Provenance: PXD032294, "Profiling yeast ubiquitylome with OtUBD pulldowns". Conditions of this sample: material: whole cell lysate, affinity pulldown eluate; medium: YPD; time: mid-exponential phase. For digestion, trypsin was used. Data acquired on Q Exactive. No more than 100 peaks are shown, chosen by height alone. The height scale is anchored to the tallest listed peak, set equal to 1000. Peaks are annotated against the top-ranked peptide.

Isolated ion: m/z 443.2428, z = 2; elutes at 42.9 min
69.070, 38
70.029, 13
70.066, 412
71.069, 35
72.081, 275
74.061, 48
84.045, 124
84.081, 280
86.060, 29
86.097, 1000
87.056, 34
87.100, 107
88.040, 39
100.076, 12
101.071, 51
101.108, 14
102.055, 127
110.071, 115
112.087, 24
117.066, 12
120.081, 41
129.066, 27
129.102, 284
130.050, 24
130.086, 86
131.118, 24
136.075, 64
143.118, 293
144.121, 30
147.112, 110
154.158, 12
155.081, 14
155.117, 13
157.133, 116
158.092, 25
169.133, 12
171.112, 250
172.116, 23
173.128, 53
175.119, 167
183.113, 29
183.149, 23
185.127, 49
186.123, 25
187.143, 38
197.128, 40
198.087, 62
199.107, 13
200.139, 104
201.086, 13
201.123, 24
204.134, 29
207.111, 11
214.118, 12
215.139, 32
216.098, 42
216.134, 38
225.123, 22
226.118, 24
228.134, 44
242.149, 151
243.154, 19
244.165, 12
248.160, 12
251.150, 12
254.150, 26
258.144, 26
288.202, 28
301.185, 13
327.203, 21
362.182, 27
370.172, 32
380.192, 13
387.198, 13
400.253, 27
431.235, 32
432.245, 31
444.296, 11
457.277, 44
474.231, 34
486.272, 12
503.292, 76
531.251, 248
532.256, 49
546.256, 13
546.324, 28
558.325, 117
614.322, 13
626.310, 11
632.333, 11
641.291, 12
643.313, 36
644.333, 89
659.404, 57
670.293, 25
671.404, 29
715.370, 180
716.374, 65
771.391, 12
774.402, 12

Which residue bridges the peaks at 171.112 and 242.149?
Subtraction gives 71.037, which matches the residue mass of alanine (A) (71.037).

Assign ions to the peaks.
175.119 y1 +R, 387.198 y3 +PD, 474.231 y4 +S, 531.251 y5 +G, 644.333 y6 +L, 715.370 y7 +A, 171.112 b2 +AV, 242.149 b3 +A, 158.092 y1-NH3, 370.172 y3-NH3, 143.118 a2, 157.133 int(AL-CO), 185.127 int(AL), 258.144 int(LGS), 70.066 immonium P, 72.081 immonium V, 86.097 immonium L/I, 88.040 immonium D, 112.087 immonium R-NH3, 71.069 immonium P isotope, 87.100 immonium L/I isotope, 144.121 a2 isotope, 172.116 b2 isotope, 243.154 b3 isotope, 532.256 y5 isotope, 716.374 y7 isotope

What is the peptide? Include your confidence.
AVALGSPDR
Probability: 99%
Probably mixed in: GSAITGPVGK [z=2] - 147.112 y1, 204.134 y2, 216.098 b3, 400.253 y4, 457.277 y5, 558.325 y6, 671.404 y7